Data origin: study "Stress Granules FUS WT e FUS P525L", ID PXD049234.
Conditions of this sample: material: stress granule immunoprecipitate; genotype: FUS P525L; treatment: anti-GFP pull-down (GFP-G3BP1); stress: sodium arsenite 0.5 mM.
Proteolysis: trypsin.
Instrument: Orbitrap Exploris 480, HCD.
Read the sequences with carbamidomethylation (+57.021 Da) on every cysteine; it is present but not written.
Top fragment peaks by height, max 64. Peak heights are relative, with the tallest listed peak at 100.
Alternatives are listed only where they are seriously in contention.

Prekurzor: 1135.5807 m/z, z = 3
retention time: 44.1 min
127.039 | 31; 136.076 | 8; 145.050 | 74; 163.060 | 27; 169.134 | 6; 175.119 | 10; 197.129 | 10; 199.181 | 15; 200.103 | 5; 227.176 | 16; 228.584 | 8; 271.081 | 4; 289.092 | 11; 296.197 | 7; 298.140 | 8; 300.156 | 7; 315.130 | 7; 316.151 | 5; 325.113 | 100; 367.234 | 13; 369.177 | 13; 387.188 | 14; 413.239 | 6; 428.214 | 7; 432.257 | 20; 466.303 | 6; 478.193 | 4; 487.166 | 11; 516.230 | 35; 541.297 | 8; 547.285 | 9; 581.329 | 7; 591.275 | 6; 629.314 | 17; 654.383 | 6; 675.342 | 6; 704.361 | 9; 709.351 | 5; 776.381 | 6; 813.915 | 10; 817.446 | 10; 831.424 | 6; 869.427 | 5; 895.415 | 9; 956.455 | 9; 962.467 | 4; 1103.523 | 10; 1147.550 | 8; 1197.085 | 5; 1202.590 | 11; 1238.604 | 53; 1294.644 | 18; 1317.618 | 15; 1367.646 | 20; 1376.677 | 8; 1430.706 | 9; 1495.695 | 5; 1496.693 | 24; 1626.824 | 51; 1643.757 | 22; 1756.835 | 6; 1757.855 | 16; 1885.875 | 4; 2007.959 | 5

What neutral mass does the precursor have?
The expression (m/z − 1.00728) × 3 evaluates to 3403.720 Da.

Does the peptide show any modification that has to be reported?
Yes, specifically deamidation on N27.

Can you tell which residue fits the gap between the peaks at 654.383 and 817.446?
The gap comes to 163.063. The residue that fits is tyrosine (Y), residue mass 163.063.

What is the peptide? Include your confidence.
  LLLDAQYPVVAVDSYMPVIDVFSGHQN[+0.9840]GSLR: 99%

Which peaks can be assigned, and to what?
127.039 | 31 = ?; 136.076 | 8 = Imm-Y; 145.050 | 74 = ?; 163.060 | 27 = ?; 169.134 | 6 = ?; 175.119 | 10 = y1; 197.129 | 10 = ?; 199.181 | 15 = a2; 200.103 | 5 = ?; 227.176 | 16 = b2; 228.584 | 8 = ?; 271.081 | 4 = ?; 289.092 | 11 = ?; 296.197 | 7 = PVV internal; 298.140 | 8 = ?; 300.156 | 7 = LDA internal; 315.130 | 7 = DAQ internal; 316.151 | 5 = ?; 325.113 | 100 = ?; 367.234 | 13 = PVVA internal; 369.177 | 13 = ?; 387.188 | 14 = ?; 413.239 | 6 = LLDA internal; 428.214 | 7 = LDAQ internal; 432.257 | 20 = y4; 466.303 | 6 = PVVAV internal; 478.193 | 4 = DAQY internal; 487.166 | 11 = ?; 516.230 | 35 = ?; 541.297 | 8 = ?; 547.285 | 9 = y5; 581.329 | 7 = PVVAVD internal; 591.275 | 6 = ?; 629.314 | 17 = ?; 654.383 | 6 = b6; 675.342 | 6 = y6; 704.361 | 9 = ?; 709.351 | 5 = ?; 776.381 | 6 = ?; 813.915 | 10 = y15²⁺; 817.446 | 10 = b7; 831.424 | 6 = ?; 869.427 | 5 = y8; 895.415 | 9 = ?; 956.455 | 9 = y9; 962.467 | 4 = ?; 1103.523 | 10 = y10; 1147.550 | 8 = ?; 1197.085 | 5 = ?; 1202.590 | 11 = y11; 1238.604 | 53 = ?; 1294.644 | 18 = y24²⁺; 1317.618 | 15 = y12; 1367.646 | 20 = ?; 1376.677 | 8 = ?; 1430.706 | 9 = y13; 1495.695 | 5 = ?; 1496.693 | 24 = ?; 1626.824 | 51 = y15; 1643.757 | 22 = ?; 1756.835 | 6 = ?; 1757.855 | 16 = y16; 1885.875 | 4 = ?; 2007.959 | 5 = y18

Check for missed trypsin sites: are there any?
Count: 0.

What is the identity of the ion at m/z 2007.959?
m/z 2007.959 corresponds to y18, i.e. the last 18 residues (SYMPVIDVFSGHQNGSLR), charge 1+.

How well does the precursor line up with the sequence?
Error in ppm: +2.4 (calculated m/z 1135.5780).

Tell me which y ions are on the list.
y1, y4, y5, y6, y8, y9, y10, y11, y12, y13, y15, y16, y18 and y24.